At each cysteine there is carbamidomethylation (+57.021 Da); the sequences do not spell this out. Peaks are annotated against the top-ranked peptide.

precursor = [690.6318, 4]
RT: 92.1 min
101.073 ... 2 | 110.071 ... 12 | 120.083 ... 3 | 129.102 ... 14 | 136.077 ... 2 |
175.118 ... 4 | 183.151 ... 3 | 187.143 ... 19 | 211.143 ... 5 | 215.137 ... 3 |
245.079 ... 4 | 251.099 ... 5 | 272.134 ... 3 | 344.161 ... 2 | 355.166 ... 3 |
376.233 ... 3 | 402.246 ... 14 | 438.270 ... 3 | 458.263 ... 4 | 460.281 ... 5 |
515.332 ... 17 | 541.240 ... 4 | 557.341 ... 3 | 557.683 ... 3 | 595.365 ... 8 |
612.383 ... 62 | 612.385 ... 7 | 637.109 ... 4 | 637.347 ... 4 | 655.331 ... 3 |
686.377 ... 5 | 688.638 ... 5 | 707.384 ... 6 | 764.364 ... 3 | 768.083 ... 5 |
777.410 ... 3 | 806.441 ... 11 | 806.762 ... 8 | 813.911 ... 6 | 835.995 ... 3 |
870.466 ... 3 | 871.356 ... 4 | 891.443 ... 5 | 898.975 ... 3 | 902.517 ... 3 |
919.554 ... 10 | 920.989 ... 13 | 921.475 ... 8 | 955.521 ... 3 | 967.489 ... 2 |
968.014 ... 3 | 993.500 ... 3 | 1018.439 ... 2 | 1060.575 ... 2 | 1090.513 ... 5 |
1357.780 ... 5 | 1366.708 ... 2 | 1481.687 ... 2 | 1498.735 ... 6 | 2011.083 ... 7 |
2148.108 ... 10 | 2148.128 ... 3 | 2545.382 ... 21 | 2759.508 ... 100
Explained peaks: 175.118 [y(1)], 402.246 [y(3)], 515.332 [y(4)], 612.383 [y(5)], 919.554 [y(8)], 460.281 [y(8)²⁺], 1357.780 [y(12)], 557.341 [y(14)³⁺], 768.083 [y(20)³⁺], 806.441 [y(21)³⁺], 2545.382 [y(22)], 215.137 [b(2)], 458.263 [b(4)], 686.377 [b(6)], 1090.513 [b(10)], 920.989 [b(16)²⁺], 2011.083 [b(18)], 2148.128 [b(19)], 272.134 [y(2)-NH3], 595.365 [y(5)-NH3], 902.517 [y(8)-NH3], 187.143 [a(2)], 2759.508 [prec], 183.151 [internal PL-CO], 211.143 [internal PL], 245.079 [internal DE], 438.270 [internal PLLN], 110.071 [imm H]
Suggested sequence: TLKDEVASMDRRPLLDLGHPLLNR
P(correct): 99%
Mods: none
Molecular formula: C119H203N37O36S
Precursor error: +2.5 ppm
Explained intensity: 70%
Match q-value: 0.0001
Measured neutral mass: 2758.498 Da
Order not fixed by the main ion series: T1-L2, E5-V6, A7-D10, P13-D16, L17-G18, L22-N23

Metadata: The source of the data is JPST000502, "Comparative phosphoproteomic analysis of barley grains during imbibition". Experimental condition: organism: Hordeum vulgare; strain: Golden Promise; material: embryo; extract: phosphopeptide enrichment (HAMMOC, titania). The proteins were cleaved with trypsin. Acquisition was done on TripleTOF 5600.